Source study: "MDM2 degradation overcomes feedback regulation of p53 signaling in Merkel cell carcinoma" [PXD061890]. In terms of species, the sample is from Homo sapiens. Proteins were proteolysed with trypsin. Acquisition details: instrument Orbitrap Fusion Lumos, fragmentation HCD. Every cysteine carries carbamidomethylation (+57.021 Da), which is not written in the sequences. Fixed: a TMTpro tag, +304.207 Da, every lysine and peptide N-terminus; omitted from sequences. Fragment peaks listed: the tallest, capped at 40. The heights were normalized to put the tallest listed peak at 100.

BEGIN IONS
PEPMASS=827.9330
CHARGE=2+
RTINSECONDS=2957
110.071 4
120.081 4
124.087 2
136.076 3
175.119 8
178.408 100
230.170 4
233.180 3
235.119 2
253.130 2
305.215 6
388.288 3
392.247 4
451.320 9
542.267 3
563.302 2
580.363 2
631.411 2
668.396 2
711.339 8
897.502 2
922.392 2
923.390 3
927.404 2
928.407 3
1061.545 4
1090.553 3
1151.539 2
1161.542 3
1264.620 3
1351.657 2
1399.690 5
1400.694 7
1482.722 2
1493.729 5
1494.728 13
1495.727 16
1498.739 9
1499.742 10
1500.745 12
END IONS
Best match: SLYTQLCFYR
How sure: high
Also possible: none in contention
Mods: only the fixed ones
Precursor error: +0.3 ppm
Backbone bonds with an ion: 4 of 9
From protein: DNA polymerase alpha catalytic subunit (POLA1, P09884)
Protein positions: 1387-1396
Species: Homo sapiens
Observed mass: 1653.851 Da
Stretches of unproven order: L2-Y3, T4-Q5, L6-Y9
Identified fragments: {"120.081": "Imm-F", "136.076": "Imm-Y", "175.119": "y1+", "305.215": "whole tag", "392.247": "b1+", "668.396": "b3+", "897.502": "b5+"}